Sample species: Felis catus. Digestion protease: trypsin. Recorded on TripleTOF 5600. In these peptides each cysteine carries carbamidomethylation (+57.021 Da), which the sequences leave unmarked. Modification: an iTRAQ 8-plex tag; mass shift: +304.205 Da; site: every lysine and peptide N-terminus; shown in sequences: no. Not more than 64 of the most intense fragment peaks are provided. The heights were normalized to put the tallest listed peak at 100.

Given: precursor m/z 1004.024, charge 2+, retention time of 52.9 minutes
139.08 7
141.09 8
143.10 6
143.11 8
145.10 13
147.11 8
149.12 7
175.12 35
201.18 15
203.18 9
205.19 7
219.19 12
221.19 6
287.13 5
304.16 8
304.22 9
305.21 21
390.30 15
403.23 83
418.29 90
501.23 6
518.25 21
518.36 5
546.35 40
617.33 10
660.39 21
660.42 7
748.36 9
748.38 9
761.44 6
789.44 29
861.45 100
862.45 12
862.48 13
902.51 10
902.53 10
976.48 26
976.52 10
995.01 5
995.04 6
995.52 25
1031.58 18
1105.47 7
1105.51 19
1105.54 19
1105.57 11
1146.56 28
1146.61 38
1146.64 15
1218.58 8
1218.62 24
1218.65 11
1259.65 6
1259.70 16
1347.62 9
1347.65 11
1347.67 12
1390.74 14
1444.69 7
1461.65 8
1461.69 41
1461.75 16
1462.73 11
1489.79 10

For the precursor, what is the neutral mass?
Evaluating 2 × (m/z − 1.00728) gives 2006.033 Da.

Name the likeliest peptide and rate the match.
LQNEIEDLMVDVER, 0.99

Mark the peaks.
175.12 (y1) | 287.13 (y2-NH3) | 304.16 (y2) | 390.30 (a1) | 403.23 (y3) | 418.29 (b1) | 501.23 (y4-NH3) | 518.25 (y4) | 518.36 (a2) | 546.35 (b2) | 617.33 (y5) | 660.39 (b3) | 748.36 (y6) | 761.44 (a4) | 789.44 (b4) | 861.45 (y7) | 902.53 (b5) | 976.48 (y8) | 995.01 (parent-H2O^2) | 995.52 (parent-NH3^2) | 1031.58 (b6) | 1105.51 (y9) | 1146.61 (b7) | 1218.62 (y10) | 1259.70 (b8) | 1347.65 (y11) | 1390.74 (b9) | 1461.69 (y12) | 1489.79 (b10)